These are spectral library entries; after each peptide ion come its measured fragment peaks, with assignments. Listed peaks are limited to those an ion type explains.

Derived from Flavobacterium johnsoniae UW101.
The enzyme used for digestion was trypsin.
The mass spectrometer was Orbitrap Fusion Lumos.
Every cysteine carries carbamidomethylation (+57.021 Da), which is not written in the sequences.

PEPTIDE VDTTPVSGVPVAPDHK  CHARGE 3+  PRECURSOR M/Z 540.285
147.113 | 25 [y(1)+]
187.108 | 14 [a(2)+]
215.102 | 23 [b(2)+]
244.129 | 18 [VSG internal]
266.161 | 12 [y(2)-H2O+]
284.172 | 29 [y(2)+]
341.179 | 18 [PVSG internal]
440.250 | 18 [PVSGV internal]
480.245 | 23 [PVAPD internal]
496.251 | 40 [y(4)+]
567.291 | 39 [y(5)+]
666.358 | 20 [y(6)+]
763.411 | 100 [y(7)+]
838.432 | 22 [b(9)-H2O+]
1006.532 | 30 [y(10)+]
P(correct): 99%

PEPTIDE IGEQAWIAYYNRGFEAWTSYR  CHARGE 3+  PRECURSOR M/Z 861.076
158.092 | 9 [y(1)-NH3+]
159.091 | 26 [imm. W]
171.112 | 23 [b(2)+]
175.118 | 34 [y(1)+]
300.155 | 14 [b(3)+]
315.130 | 30 [GEQ internal]
321.155 | 11 [y(2)-NH3+]
371.207 | 14 [AWI internal]
386.164 | 12 [GEQA internal]
693.830 | 8 [y(11)++]
775.362 | 8 [y(12)++]
775.866 | 13 [y(12)++ isotope]
783.378 | 33 [y(6)+]
856.894 | 14 [y(13)++]
892.411 | 47 [y(14)++]
892.913 | 100 [y(14)++ isotope]
912.420 | 13 [y(7)+]
948.955 | 37 [y(15)++]
1041.992 | 38 [y(16)++]
1077.510 | 17 [y(17)++]
1116.512 | 26 [y(9)+]
1141.541 | 17 [y(18)++]
1142.037 | 28 [y(18)++ isotope]
1234.567 | 13 [y(20)++]
P(correct): 99%